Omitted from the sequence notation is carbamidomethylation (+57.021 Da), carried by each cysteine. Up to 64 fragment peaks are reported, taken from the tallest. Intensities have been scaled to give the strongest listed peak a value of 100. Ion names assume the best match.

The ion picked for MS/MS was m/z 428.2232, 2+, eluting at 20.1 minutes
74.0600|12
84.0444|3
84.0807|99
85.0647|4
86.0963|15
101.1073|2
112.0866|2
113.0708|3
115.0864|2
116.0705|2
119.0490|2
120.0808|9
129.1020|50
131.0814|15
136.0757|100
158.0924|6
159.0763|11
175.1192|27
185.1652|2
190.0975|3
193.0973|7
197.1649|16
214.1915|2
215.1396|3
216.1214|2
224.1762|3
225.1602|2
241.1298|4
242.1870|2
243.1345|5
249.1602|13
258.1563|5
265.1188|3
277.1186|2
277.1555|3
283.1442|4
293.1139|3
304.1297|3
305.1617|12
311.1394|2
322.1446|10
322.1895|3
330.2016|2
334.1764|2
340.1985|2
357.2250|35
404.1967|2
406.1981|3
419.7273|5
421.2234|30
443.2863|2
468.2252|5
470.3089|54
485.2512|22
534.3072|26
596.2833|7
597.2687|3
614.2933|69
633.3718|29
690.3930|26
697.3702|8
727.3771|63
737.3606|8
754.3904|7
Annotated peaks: 74.0600 a1; 86.0963 imm. L/I; 112.0866 imm. R-NH3; 131.0814 a2; 136.0757 imm. Y; 158.0924 y1-NH3; 159.0763 b2; 175.1192 y1; 258.1563 y2-CH4SO; 304.1297 b3-H2O; 334.1764 int. GYI; 357.2250 y3-CH4SO; 404.1967 y3-NH3; 421.2234 y3; 470.3089 y4-CH4SO; 534.3072 y4; 633.3718 y5-CH4SO; 690.3930 y6-CH4SO; 697.3702 y5; 737.3606 y6-NH3; 754.3904 y6
Interpretation: TGYIVM[+15.9949]R (prob. 0.99)
Mods: oxidation on M6
Formula: C37H62N10O11S
Theoretical neutral mass: 854.4320 Da
Mass error: -0.2 ppm
Share of listed intensity explained: 48%
Cleavages seen: 5 of 6
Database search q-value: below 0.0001
Source protein: DUF21 domain-containing protein (KIW84_020221, A0A9D4Y6S5)
Organism: Pisum sativum
Neutral mass: 854.432 Da

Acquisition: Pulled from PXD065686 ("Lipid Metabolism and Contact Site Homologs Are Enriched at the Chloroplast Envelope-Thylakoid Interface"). The sample was taken from Lathyrus oleraceus. Conditions of this sample: material: chloroplast membrane fraction; extract: sucrose gradient membrane fraction, in-gel tryptic digest. The sample was digested using trypsin. Spectra from Orbitrap Eclipse.